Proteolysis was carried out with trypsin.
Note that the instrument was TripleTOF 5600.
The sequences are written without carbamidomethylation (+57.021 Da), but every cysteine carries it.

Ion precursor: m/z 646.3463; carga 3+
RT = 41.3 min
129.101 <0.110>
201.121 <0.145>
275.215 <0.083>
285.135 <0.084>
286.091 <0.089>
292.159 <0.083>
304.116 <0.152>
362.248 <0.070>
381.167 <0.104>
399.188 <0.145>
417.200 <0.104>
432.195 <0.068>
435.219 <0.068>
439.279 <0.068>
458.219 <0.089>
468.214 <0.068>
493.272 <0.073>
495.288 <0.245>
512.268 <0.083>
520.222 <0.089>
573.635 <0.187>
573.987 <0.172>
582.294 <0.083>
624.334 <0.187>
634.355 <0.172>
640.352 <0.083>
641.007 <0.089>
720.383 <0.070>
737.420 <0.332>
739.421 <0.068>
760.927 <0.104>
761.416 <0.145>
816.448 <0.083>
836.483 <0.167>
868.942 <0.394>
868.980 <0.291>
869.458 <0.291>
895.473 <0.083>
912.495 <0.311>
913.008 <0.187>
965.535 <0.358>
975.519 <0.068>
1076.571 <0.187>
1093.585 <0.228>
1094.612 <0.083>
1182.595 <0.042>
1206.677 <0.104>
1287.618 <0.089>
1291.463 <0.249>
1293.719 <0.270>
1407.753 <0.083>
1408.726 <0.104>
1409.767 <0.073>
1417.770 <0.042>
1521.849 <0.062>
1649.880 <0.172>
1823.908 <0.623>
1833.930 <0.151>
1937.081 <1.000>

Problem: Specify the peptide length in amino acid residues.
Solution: The peptide is 17 residues long.

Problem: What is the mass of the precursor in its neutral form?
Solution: That works out to 1936.017 Da: (m/z − 1.00728) × 3.

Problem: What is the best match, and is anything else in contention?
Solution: LSSELNSLQEVLEGYKK
Assignment confidence: 0.99
Runners-up: none

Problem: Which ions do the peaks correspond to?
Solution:
mz,ion
129.101,y(1)-H2O+
201.121,b(2)+
304.116,int SSE
399.188,b(4)-H2O+
417.200,b(4)+
495.288,y(4)+
512.268,b(5)-H2O+
624.334,y(5)+
640.352,precursor-H2O+++
720.383,y(6)-NH3+
737.420,y(6)+
760.927,y(13)++
816.448,y(14)-H2O++
836.483,y(7)+
868.942,y(15)++
965.535,y(8)+
1076.571,y(9)-NH3+
1093.585,y(9)+
1182.595,b(11)-H2O+
1206.677,y(10)+
1293.719,y(11)+
1407.753,y(12)+
1649.880,y(14)+
1823.908,y(16)+

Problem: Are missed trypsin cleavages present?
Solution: No cut occurred after K16, so the count is 1.